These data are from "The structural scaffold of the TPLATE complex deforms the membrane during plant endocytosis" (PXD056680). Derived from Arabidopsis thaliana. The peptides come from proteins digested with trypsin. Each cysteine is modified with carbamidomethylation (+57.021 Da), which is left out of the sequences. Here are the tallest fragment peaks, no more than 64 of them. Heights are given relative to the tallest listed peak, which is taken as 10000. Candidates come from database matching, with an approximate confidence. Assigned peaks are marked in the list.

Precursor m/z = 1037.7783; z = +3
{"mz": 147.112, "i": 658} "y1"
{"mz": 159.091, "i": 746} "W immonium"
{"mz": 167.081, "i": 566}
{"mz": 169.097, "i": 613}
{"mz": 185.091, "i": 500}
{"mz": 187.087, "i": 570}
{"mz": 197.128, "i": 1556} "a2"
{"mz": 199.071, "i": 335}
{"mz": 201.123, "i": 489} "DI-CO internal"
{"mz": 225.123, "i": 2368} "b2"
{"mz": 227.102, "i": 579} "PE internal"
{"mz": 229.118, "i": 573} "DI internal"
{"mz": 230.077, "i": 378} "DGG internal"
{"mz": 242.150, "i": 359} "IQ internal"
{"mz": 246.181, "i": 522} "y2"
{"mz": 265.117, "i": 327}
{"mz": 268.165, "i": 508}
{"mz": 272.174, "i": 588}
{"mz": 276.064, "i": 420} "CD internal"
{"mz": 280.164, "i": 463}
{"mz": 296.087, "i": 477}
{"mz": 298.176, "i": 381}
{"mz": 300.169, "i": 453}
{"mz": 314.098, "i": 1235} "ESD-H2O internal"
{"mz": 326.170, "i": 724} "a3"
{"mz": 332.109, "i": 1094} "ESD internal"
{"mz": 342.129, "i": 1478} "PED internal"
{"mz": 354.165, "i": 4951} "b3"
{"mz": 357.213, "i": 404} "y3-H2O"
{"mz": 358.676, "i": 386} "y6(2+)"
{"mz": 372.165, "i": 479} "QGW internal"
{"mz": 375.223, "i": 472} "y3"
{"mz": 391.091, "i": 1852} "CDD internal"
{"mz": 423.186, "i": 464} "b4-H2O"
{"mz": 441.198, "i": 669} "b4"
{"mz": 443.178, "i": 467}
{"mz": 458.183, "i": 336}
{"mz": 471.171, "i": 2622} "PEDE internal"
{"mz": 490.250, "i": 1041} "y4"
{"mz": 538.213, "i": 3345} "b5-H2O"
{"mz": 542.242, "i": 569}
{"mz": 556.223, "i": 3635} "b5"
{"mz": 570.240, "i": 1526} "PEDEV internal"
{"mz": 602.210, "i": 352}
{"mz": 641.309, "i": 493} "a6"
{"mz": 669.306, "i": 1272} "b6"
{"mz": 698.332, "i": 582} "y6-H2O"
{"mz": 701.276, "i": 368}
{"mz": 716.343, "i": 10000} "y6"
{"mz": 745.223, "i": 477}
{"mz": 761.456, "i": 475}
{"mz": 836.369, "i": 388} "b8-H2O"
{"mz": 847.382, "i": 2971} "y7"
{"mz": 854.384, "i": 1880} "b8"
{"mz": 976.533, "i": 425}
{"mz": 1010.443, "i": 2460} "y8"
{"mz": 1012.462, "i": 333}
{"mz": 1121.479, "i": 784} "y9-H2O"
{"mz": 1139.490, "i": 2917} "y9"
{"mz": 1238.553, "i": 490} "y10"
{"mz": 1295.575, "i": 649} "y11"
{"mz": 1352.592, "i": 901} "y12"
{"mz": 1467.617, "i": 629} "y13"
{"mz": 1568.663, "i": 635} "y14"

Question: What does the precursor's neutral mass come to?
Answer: Result 3110.313 Da; calc: (m/z − 1.00728) × 3.

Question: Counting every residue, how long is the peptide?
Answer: A total of 27 residues.

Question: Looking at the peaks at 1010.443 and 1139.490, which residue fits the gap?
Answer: That is a gap of 129.047, so it matches glutamate (E) (residue mass 129.043).

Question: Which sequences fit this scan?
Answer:
1. (pyro)-QIESDIQGWCDDLTDGGVEYMPEDEVK, probability 0.99

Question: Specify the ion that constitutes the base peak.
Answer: m/z 716.343, ion y6, the last 6 residues (PEDEVK), charge 1+.